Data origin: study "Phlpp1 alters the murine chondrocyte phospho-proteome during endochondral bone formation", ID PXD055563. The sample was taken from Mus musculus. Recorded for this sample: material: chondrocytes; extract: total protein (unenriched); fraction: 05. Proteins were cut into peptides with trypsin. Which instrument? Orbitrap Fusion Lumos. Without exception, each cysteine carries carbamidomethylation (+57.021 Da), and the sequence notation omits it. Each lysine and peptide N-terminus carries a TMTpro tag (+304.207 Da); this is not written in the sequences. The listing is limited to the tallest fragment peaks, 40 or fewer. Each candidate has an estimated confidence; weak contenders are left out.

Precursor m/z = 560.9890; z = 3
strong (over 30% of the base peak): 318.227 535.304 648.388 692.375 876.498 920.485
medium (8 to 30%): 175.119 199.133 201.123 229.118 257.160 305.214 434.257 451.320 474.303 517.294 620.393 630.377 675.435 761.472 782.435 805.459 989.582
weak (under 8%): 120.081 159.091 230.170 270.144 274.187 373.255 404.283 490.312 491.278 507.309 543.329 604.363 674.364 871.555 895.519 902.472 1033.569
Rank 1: ETLLDLMSTVVR - 99%
Modified residues: only the fixed ones
Precursor mass error: -0.0 ppm
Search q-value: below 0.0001
Taxon: Mus musculus
Observed mass: 1679.945 Da
Residues the ladder does not order: M7-S8
Peak annotations: y_1 at 175.119 | int(TV) at 201.123 | int(LD) at 229.118 | y_2-NH3 at 257.160 | y_2 at 274.187 | intact tag at 305.214 | y_3 at 373.255 | b_1 at 434.257 | y_4 at 474.303 | a_2 at 507.309 | y_9²⁺ at 517.294 | b_2 at 535.304 | y_5-H2O at 543.329 | a_3 at 620.393 | b_3-H2O at 630.377 | b_3 at 648.388 | y_6-H2O at 674.364 | y_6 at 692.375 | b_4 at 761.472 | y_7 at 805.459 | b_5 at 876.498 | y_8-H2O at 902.472 | y_8 at 920.485 | b_6 at 989.582 | y_9 at 1033.569